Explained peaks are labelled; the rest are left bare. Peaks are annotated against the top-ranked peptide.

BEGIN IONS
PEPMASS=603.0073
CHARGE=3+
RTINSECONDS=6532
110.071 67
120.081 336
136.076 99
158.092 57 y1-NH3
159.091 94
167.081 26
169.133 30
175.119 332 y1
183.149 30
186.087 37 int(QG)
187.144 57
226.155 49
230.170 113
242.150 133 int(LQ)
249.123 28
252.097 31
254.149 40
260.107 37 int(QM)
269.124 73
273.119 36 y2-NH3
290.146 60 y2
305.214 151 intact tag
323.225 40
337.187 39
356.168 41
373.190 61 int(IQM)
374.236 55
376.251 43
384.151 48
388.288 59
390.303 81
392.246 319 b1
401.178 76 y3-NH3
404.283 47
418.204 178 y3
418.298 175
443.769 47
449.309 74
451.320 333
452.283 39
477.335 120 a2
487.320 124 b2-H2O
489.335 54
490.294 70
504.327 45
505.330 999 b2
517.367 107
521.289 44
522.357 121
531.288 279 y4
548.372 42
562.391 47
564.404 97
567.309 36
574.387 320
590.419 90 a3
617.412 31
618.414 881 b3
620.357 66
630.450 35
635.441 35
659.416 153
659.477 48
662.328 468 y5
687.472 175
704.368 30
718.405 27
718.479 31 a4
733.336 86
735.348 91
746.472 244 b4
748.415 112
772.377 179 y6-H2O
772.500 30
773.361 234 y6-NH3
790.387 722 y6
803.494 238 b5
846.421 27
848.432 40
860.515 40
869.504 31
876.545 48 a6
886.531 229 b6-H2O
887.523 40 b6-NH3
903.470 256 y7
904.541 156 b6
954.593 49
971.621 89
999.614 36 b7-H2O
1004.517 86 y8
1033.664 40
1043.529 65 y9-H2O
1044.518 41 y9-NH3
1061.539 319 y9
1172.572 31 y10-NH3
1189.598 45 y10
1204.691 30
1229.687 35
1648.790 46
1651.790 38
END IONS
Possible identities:
- (tmtpro)-SLLQGTIQMIQDR [secure]
Error: +0.4 ppm | Intensity explained: 62% | Cleavages seen: 12 of 12 | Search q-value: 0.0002 | Protein match: Cell surface hyaluronidase (Cemip2, Q5FWI3) | Species: Mus musculus

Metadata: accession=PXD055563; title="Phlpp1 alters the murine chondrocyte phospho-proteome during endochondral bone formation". In terms of species, the sample is from Mus musculus. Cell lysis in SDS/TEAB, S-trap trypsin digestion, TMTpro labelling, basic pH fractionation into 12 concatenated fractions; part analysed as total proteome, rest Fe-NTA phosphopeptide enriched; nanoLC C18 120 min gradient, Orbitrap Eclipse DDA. Sample details: material: chondrocytes; extract: total protein (unenriched); fraction: 03. The protease here was trypsin.